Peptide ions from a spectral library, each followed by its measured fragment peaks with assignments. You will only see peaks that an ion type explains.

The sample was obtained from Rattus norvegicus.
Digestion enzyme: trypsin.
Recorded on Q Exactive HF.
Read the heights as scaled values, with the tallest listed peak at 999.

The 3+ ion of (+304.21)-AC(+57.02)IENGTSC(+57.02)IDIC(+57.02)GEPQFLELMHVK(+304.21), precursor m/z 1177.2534
#1 110.071, 78 <imm. H>
#2 226.118, 180 <PQ internal>
#3 248.070, 47 <SC(+57.02) internal>
#4 305.214, 66 <whole tag>
#5 347.102, 104 <C(+57.02)GE internal>
#6 373.187, 155 <PQF internal>
#7 376.251, 133 <b1>
#8 389.149, 109 <C(+57.02)ID internal>
#9 451.320, 525 <y1>
#10 476.180, 75 <SC(+57.02)ID internal>
#11 486.271, 63 <PQFL internal>
#12 536.282, 168 <b2>
#13 550.388, 413 <y2>
#14 615.314, 131 <PQFLE internal>
#15 621.371, 67 <a3>
#16 649.366, 269 <b3>
#17 687.447, 713 <y3>
#18 728.398, 89 <PQFLEL internal>
#19 778.408, 399 <b4>
#20 818.487, 408 <y4>
#21 892.451, 295 <b5>
#22 931.571, 280 <y5>
#23 949.472, 263 <b6>
#24 1022.524, 64 <a7>
#25 1032.500, 82 <b7-H2O>
#26 1042.607, 51 <y6-H2O>
#27 1050.520, 395 <b7>
#28 1060.615, 266 <y6>
#29 1119.540, 187 <b8-H2O>
#30 1137.553, 180 <b8>
#31 1173.698, 218 <y7>
#32 1269.588, 44 <a9>
#33 1279.570, 92 <b9-H2O>
#34 1297.583, 152 <b9>
#35 1319.657, 52 <y20²⁺>
#36 1320.768, 194 <y8>
#37 1410.664, 120 <b10>
#38 1507.681, 81 <b11-H2O>
#39 1525.694, 315 <b11>
#40 1545.878, 999 <y10>
#41 1638.778, 131 <b12>
#42 1731.945, 115 <y12>
#43 1891.973, 118 <y13>
#44 1984.873, 80 <b15>
#45 2005.055, 58 <y14>
#46 3529.746, 120 <p>
Certainty: 0.99